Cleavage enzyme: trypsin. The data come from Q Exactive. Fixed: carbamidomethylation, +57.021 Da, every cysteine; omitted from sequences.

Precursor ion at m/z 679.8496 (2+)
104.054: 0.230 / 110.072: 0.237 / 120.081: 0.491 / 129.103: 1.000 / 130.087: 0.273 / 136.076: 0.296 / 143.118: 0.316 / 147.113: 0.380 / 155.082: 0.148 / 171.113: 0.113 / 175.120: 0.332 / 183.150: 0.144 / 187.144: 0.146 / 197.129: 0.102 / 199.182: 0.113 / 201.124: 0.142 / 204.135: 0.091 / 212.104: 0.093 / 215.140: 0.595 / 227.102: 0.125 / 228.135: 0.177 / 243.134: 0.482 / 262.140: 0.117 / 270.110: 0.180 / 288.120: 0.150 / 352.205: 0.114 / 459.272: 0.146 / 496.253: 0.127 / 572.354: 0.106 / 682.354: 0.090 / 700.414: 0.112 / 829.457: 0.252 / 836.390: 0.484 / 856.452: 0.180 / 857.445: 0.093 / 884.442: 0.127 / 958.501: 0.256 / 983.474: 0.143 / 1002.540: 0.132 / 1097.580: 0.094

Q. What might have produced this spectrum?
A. ATDLEEQLANVR (99%)

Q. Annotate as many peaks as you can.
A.
- 155.08: b2-H2O
- 175.12: y1
- 270.11: b3-H2O
- 288.12: b3
- 459.27: y4
- 572.35: y5
- 700.41: y6
- 829.46: y7
- 958.50: y8